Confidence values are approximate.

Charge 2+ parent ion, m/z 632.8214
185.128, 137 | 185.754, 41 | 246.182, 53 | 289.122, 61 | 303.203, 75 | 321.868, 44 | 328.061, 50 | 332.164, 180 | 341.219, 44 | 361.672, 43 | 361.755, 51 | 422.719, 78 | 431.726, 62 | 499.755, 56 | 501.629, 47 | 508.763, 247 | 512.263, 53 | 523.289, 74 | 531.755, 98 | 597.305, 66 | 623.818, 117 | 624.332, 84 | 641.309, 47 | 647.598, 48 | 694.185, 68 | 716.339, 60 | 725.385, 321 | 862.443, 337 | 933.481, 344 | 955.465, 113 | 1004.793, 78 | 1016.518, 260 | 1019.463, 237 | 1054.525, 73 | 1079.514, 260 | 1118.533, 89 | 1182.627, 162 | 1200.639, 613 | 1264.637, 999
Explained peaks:
m/z 246.182: y2
m/z 303.203: y3
m/z 523.289: y5
m/z 624.332: y6
m/z 725.385: y7
m/z 862.443: y8
m/z 431.726: y8(2+)
m/z 933.481: y9
m/z 597.305: y11(2+)
m/z 185.128: b2
m/z 332.164: b3
m/z 641.309: b6
m/z 1019.463: b10
m/z 1118.533: b11
m/z 422.719: y8-18(2+)
m/z 1016.518: y10-64
m/z 531.755: y10-18(2+)
m/z 955.465: b10-64
m/z 623.818: prec-18(2+)
m/z 1264.637: prec
Rank 1: AIM[+15.9949]AHTTGYGVK - very high
Mods: oxidation on M3
Chemical formula: C55H89N15O17S
Error: +0.1 ppm
Intensity explained: 64%
Backbone bonds with an ion: 10 of 11
Observed mass: 1263.628 Da
Stretches of unproven order: G8-Y9

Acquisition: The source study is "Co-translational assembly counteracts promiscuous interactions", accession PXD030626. The sample comes from Saccharomyces cerevisiae. Experimental condition: material: affinity pull-down eluate. The protease here was trypsin. MS/MS acquired on Orbitrap Fusion Lumos. Processing: isotope clusters collapsed and converted to charge 1; other peaks left as measured.